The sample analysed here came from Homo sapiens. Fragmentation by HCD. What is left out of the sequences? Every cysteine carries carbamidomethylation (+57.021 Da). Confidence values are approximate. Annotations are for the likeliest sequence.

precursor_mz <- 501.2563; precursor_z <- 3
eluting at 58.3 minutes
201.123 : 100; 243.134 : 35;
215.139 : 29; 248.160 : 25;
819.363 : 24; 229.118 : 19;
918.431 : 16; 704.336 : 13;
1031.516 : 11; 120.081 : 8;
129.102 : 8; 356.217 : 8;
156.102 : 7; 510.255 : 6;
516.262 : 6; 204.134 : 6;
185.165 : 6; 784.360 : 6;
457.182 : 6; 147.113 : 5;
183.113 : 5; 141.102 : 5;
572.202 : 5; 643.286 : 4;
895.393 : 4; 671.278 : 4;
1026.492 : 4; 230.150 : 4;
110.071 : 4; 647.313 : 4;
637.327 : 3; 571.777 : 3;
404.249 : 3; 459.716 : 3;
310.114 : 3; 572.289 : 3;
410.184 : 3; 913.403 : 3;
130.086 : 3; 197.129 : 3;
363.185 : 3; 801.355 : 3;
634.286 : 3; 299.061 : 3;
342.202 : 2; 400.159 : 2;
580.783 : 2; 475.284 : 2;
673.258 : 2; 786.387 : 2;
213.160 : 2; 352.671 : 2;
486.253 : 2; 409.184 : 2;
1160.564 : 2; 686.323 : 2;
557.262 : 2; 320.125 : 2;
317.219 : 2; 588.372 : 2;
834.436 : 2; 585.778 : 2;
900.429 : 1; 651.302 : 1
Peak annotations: {"Imm-H": 110.07, "Imm-F": 120.08, "y1-H2O": 129.10, "y1-NH3": 130.09, "y1": 147.11, "internal LV-CO": 185.17, "a2": 201.12, "internal LV": 213.16, "internal LE-CO": 215.14, "b2": 229.12, "y2-H2O": 230.15, "internal LE": 243.13, "y2": 248.16, "internal DGH": 310.11, "b3": 342.20, "y6(2+)": 352.67, "internal ILE": 356.22, "y3": 363.19, "internal HFD": 400.16, "internal VDGH": 409.18, "y7(2+)": 410.18, "internal DGHF": 457.18, "y8(2+)": 459.72, "y4": 510.26, "y9(2+)": 516.26, "y10-H2O(2+)": 571.78, "y10(2+)": 580.78, "y11(2+)": 637.33, "y5": 647.31, "y6-H2O": 686.32, "y6": 704.34, "y7-H2O": 801.36, "y7": 819.36, "y8-H2O": 900.43, "y8": 918.43, "y9": 1031.52, "y10": 1160.56}
Peptide candidates: {"DILELVDGHFDTK": "99%"}
Elemental formula: C67H104N16O23
Monoisotopic mass: 1500.7460 Da
Precursor mass error: +0.7 ppm
Share of listed intensity explained: 81%
Protein match: Enolase-phosphatase E1 (ENOPH1, Q9UHY7)
Protein positions: 171-183
Protein's organism: Homo sapiens
Order not fixed by the main ion series: D1-I2